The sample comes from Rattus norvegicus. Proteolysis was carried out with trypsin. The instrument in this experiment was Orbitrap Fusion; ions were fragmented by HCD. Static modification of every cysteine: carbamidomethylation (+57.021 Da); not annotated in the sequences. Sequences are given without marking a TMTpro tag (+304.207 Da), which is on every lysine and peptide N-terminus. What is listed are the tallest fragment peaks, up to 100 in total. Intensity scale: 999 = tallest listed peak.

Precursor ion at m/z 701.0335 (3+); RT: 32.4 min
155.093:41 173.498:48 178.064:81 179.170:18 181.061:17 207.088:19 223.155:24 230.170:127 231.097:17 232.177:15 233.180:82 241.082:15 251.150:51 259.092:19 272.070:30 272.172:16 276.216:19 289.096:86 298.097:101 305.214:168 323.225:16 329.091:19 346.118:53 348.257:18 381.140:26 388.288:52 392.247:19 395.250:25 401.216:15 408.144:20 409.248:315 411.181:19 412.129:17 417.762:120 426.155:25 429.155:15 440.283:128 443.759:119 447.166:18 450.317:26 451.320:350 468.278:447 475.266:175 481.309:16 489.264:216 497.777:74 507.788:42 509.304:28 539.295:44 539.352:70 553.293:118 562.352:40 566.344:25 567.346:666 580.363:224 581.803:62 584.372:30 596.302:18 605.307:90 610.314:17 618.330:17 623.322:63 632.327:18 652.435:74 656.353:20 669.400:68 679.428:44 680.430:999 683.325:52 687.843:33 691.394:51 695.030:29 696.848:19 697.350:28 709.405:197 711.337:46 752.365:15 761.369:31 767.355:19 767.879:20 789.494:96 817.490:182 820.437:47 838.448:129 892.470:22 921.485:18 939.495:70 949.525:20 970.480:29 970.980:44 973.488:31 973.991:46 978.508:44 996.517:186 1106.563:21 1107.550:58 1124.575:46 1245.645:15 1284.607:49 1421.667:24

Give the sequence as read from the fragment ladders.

Precursor record: m/z 701.0335 | charge 3+ | neutral mass 2100.079 Da.

y series | from C-terminus | start H2O + H+ (19.018):
y1 451.320: +432.302 = K(+304.21)
y2 580.363: +129.043 = E
y3 709.405: +129.042 = E
y4 838.448: +129.043 = E
y5 939.495: +101.047 = T
y6 996.517: +57.022 = G
y7 1124.575: +128.058 = Q
y8 1284.607: +160.032 = C(+57.02)
y9 1421.667: +137.060 = H
Gap from the last y ion to MH+: 679.42 = a gap of unknown composition

The b ladder begins at 1.007 (a proton) and is read from the N-terminus:
b1 468.278: +467.271 = Y with the terminal +304.21
b2 567.346: +99.068 = V
b3 680.430: +113.084 = L/I
b4 817.490: +137.060 = H

Answer: the peptide is YVLHCQGTEEEK, with calculated mass 2100.081 Da. The ladders do not distinguish L from I.

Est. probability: 99%
Peak annotations: b3+ 680.430 | b2+ 567.346 | b1+ 468.278 | y1+ 451.320 | b4++ 409.248 | y2+ 580.363 | b5++ 489.264 | y3+ 709.405 | y6+ 996.517 | b4+ 817.490 | intact tag 305.214 | y4+ 838.448 | a1+ 440.283 | b6++ 553.293 | int HC 298.097 | a4+ 789.494 | int CQ 289.096 | a3+ 652.435 | a2+ 539.352 | y5+ 939.495 | b8-H2O++ 623.322 | b7++ 581.803 | y7-NH3+ 1107.550 | int CQG 346.118 | int LH 251.150 | y3-H2O+ 691.394 | y8+ 1284.607 | y4-H2O+ 820.437 | y9++ 711.337 | y7+ 1124.575 | y6-H2O+ 978.508 | y2-H2O+ 562.352 | b9-H2O++ 687.843 | b10++ 761.369 | prec-H2O+++ 695.030 | b9++ isotope 697.350 | int HCQ 426.155 | y9+ 1421.667 | int LH-CO 223.155 | y7-H2O+ 1106.563 | y10++ 767.879 | b9++ 696.848 | int LHC 411.181 | int EE 259.092 | b8++ 632.327 | y5-H2O+ 921.485 | int CQGT 447.166 | int TE 231.097 | b8-H2O+ 1245.645 | int EE-H2O 241.082 | b10-H2O++ 752.365